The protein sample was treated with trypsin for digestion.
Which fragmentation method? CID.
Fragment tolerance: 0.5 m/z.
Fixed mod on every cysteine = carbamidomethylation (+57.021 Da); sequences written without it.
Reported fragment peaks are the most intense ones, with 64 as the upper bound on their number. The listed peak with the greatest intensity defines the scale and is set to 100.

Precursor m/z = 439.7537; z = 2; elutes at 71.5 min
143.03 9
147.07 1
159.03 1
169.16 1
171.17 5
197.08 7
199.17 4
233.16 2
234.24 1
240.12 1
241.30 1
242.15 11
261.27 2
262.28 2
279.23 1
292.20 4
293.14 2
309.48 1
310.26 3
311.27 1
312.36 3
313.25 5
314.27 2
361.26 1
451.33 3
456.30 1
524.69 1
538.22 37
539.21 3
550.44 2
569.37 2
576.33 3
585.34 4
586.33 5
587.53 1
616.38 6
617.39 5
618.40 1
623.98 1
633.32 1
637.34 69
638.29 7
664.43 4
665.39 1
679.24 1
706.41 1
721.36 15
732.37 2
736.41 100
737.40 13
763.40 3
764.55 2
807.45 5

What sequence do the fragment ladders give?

A neutral mass of 877.493 Da follows from the precursor at m/z 439.7537 with charge 2+.

y ladder, starting at 19.018 for water plus a proton, read from the C-terminus:
y2 310.26: +291.24 = perhaps C(+57.02) + M, or K/Q + Y (order unknown)
y4 538.22: +227.96 = perhaps D + L/I, or E + V, or M + P, or N + N (order unknown)
y5 637.34: +99.12 = V
y6 736.41: +99.07 = V
y7 807.45: +71.04 = A
From: last y ion; to: whole peptide (MH+); difference: 71.05 = A

b series, N-terminal residue first, counted from a proton (1.007):
b2 143.03: +142.02 = tentatively A + A
b3 242.15: +99.12 = V
b ion 569.37: +327.22 = an unresolved gap
b ion 732.37: +163.00 = Y
Last b -> MH+ - H2O (whole peptide): 128.12 = K/Q

Combined: AAVV[227.96]Y(K/Q). These steps give only the mass of each gap.

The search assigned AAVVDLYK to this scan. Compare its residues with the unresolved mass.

Gap 227.96 -> DL (228.111)
Peptide mass: 877.491 Da (calculated).

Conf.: 0.99
Assigned peaks: {"143.03": "b2", "242.15": "b3", "292.20": "y2-H2O", "310.26": "y2", "313.25": "a4", "538.22": "y4", "539.21": "y4 M+1", "569.37": "b6", "637.34": "y5", "638.29": "y5 M+1", "732.37": "b7", "736.41": "y6", "737.40": "y6 M+1", "807.45": "y7"}